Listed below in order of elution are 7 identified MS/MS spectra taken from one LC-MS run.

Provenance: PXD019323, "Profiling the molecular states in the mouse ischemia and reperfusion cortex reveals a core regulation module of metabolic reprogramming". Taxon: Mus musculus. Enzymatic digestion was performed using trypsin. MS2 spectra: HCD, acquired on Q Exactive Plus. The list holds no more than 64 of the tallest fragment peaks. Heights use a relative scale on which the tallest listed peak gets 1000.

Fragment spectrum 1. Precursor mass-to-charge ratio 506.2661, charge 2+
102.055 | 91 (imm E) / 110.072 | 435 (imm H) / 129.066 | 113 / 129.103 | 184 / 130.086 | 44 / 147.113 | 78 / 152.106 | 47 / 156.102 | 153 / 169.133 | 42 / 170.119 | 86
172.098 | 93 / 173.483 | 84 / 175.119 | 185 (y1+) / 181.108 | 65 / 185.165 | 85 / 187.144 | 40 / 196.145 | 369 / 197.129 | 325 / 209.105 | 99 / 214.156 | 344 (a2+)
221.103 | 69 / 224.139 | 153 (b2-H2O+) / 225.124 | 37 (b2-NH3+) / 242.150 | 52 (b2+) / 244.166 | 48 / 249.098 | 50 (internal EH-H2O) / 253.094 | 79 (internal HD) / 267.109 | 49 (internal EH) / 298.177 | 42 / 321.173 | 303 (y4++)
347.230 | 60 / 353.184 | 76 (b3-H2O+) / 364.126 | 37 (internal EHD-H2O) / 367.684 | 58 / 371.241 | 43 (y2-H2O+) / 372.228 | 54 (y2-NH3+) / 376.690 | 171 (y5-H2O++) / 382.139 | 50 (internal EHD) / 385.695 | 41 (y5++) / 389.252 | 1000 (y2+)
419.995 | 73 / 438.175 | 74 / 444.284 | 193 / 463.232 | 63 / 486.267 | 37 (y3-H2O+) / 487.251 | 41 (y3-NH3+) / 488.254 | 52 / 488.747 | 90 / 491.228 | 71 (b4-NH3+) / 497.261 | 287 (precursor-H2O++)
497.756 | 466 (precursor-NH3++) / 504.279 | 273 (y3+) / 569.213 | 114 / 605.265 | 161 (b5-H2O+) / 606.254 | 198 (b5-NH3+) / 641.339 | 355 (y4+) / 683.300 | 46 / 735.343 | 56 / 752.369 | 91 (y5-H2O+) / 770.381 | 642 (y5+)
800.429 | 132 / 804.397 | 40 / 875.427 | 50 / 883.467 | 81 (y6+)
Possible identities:
1. QIEHDK[hydroxyisobutyryl]R	90%
Calculated mass: 1010.5145 Da; Precursor mass error: +3.1 ppm; Residues the ladder does not order: none

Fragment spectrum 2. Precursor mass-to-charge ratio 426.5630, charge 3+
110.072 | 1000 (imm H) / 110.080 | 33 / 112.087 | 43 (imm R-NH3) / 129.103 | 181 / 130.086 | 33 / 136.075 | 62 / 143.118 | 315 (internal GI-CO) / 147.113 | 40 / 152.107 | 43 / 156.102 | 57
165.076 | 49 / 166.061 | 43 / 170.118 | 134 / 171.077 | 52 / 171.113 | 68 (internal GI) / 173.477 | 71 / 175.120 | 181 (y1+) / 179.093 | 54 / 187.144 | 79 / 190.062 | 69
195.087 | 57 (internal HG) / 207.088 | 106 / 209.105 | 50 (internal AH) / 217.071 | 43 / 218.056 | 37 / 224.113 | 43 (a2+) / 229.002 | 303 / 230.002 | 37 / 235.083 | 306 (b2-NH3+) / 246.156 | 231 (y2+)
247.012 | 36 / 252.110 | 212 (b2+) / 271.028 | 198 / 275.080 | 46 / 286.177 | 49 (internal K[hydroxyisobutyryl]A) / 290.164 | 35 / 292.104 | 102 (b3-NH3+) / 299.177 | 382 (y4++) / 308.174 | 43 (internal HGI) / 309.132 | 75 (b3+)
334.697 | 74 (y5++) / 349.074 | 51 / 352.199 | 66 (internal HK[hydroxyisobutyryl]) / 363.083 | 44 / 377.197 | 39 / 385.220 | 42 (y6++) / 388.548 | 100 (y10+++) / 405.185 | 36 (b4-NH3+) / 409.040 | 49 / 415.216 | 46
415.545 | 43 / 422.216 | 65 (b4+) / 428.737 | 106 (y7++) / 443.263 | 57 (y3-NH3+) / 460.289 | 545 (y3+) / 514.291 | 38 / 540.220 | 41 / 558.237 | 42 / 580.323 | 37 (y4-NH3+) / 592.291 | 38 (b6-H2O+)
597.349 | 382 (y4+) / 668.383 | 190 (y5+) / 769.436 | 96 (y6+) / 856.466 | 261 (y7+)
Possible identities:
1. NHGISTAHK[hydroxyisobutyryl]AR	90%
Calculated mass: 1276.6636 Da; Precursor mass error: +2.8 ppm; Source protein: Low molecular weight phosphotyrosine protein phosphatase (Acp1, Q561M1); Residues the ladder does not order: none

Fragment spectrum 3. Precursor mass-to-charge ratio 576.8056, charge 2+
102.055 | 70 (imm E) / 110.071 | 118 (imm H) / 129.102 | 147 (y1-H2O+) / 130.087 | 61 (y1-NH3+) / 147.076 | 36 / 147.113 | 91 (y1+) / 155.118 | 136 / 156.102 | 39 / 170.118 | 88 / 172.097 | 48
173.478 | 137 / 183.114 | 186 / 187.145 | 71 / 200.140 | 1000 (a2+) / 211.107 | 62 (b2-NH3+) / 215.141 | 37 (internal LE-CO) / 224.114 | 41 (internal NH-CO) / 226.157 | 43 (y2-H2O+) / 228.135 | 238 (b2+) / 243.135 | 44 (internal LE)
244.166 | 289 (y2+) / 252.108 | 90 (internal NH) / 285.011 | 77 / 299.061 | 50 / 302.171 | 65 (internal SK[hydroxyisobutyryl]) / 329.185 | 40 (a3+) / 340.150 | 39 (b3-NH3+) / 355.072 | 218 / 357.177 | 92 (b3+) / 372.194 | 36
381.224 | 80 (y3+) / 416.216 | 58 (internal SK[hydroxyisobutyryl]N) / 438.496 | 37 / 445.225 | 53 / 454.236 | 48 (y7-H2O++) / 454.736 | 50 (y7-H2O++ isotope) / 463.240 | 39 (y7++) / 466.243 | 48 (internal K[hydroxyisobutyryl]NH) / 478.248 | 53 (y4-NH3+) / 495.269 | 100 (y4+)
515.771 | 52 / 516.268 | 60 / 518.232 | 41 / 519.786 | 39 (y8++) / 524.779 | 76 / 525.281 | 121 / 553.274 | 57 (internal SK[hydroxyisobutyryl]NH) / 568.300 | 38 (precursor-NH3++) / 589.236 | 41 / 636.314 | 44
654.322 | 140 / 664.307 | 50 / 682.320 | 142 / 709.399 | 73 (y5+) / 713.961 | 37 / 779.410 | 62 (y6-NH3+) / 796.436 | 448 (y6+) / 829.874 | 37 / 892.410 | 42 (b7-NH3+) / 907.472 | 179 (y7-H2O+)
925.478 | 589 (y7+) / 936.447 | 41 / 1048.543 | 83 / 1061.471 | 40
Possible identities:
1. NLESK[hydroxyisobutyryl]NHPK	90%
Calculated mass: 1151.5935 Da; Precursor mass error: +2.7 ppm; Residues the ladder does not order: none

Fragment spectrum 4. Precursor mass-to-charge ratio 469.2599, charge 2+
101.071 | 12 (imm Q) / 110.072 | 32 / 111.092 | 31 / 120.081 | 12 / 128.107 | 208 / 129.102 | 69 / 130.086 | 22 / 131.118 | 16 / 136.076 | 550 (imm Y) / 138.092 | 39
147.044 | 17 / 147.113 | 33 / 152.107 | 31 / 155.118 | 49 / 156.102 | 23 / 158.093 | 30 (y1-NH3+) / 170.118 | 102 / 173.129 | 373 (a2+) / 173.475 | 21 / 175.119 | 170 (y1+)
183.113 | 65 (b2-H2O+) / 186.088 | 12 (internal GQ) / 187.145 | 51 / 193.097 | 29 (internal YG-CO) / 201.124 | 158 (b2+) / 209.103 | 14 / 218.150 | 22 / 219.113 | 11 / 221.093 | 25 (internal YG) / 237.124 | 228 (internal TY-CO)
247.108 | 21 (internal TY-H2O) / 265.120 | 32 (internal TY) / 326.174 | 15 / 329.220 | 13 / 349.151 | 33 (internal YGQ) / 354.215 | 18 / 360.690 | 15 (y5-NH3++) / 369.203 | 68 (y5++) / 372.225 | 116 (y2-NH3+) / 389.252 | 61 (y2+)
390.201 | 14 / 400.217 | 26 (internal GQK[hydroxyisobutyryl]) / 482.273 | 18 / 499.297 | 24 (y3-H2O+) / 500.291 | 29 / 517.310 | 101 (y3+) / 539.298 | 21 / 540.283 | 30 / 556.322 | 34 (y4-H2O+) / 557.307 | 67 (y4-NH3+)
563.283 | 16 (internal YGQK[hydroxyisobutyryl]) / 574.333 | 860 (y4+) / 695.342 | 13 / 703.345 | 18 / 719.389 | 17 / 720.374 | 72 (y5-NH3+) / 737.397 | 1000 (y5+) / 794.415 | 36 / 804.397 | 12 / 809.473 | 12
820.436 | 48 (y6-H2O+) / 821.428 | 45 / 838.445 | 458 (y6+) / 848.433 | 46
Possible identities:
1. VTYGQK[hydroxyisobutyryl]R	90%
Calculated mass: 936.5029 Da; Precursor mass error: +2.5 ppm; Source protein: ATP-dependent RNA helicase DDX1 (Ddx1, Q91VR5); Residues the ladder does not order: none

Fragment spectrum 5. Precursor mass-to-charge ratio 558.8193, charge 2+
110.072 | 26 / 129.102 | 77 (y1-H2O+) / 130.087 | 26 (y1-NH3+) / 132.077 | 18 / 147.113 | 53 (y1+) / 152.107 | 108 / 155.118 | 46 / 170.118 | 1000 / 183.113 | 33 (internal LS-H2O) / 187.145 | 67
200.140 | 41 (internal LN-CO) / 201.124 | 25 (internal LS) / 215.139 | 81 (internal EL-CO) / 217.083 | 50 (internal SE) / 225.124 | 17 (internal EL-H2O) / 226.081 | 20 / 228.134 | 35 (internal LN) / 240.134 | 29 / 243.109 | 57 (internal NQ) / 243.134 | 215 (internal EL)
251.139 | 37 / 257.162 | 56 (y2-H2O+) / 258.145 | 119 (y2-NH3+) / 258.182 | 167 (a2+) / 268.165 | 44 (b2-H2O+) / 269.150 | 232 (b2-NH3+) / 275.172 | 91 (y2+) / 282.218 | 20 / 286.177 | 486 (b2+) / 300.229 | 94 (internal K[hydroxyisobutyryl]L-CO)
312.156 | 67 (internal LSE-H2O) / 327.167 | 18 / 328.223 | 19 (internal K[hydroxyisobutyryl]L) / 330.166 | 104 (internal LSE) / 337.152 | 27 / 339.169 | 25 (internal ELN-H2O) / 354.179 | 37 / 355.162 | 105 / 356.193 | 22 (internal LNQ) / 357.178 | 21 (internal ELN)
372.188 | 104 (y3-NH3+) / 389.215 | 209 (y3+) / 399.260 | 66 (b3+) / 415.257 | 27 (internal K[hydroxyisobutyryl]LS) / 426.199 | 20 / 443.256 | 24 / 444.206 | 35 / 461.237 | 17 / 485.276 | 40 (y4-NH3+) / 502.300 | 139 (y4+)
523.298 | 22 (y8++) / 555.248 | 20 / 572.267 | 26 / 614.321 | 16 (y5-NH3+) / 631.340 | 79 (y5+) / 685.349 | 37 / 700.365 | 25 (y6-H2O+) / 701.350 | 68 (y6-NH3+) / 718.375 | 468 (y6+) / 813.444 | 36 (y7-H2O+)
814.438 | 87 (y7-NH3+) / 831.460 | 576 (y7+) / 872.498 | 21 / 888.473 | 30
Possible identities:
1. AK[hydroxyisobutyryl]LSELNQK	90%
Calculated mass: 1115.6186 Da; Precursor mass error: +4.8 ppm; Source protein: Spectrin alpha chain, non-erythrocytic 1 (Sptan1, P16546); Residues the ladder does not order: none

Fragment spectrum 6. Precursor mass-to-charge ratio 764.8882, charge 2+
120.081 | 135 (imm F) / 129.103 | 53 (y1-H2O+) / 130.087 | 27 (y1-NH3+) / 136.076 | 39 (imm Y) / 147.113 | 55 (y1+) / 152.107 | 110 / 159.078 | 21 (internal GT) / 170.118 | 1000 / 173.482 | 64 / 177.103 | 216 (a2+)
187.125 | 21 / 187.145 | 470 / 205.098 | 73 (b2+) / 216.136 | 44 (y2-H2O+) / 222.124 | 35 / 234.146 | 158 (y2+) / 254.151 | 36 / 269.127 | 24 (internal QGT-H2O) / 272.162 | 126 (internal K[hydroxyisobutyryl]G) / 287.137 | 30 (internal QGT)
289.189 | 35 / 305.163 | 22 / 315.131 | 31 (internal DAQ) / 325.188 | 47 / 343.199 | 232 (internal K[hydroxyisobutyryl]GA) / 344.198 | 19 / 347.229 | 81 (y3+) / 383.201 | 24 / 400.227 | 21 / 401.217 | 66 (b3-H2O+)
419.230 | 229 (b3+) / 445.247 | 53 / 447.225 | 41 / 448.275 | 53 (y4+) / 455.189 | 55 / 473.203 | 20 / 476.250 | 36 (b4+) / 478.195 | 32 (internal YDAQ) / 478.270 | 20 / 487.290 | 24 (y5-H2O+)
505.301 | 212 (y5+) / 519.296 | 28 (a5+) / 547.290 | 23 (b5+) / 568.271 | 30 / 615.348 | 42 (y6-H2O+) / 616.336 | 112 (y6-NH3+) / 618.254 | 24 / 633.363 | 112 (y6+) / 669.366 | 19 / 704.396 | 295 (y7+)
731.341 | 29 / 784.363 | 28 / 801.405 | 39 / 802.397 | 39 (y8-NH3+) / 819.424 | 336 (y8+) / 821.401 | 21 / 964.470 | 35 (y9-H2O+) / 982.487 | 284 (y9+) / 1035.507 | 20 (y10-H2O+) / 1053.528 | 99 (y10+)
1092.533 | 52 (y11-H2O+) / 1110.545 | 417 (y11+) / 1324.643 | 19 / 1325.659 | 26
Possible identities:
1. GFK[hydroxyisobutyryl]GAYDAQGTLSK	90%
Calculated mass: 1527.7569 Da; Precursor mass error: +3.2 ppm; Residues the ladder does not order: G1-F2

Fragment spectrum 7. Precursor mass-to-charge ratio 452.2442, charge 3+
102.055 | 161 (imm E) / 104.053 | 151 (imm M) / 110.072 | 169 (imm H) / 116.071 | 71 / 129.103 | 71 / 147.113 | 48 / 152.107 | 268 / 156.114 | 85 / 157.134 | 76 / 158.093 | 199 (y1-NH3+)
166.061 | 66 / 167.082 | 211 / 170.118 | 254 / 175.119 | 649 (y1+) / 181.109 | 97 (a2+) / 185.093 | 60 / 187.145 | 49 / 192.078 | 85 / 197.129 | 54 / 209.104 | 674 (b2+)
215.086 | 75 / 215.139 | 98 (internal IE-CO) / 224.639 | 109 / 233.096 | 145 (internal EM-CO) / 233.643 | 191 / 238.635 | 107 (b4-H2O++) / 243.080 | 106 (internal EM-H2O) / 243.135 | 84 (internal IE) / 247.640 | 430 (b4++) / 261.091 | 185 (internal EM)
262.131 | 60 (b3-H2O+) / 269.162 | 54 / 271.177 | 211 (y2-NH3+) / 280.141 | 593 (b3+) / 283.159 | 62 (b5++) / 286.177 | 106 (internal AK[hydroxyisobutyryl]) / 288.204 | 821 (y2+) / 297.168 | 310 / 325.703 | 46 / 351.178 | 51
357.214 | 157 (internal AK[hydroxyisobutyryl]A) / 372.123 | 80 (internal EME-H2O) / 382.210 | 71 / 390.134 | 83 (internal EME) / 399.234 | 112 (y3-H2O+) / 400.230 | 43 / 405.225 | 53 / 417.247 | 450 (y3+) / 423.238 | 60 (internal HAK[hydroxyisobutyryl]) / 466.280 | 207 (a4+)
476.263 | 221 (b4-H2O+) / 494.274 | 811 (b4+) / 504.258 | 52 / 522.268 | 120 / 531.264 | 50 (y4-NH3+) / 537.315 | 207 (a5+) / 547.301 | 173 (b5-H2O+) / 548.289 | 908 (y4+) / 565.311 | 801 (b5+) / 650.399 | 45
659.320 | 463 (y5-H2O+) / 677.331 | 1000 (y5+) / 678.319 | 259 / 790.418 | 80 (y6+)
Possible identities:
1. AHAK[hydroxyisobutyryl]AIEMELR	90%
Calculated mass: 1353.7075 Da; Precursor mass error: +2.4 ppm; Source protein: Dynactin subunit 1 (Dctn1, O08788); Residues the ladder does not order: A1-H2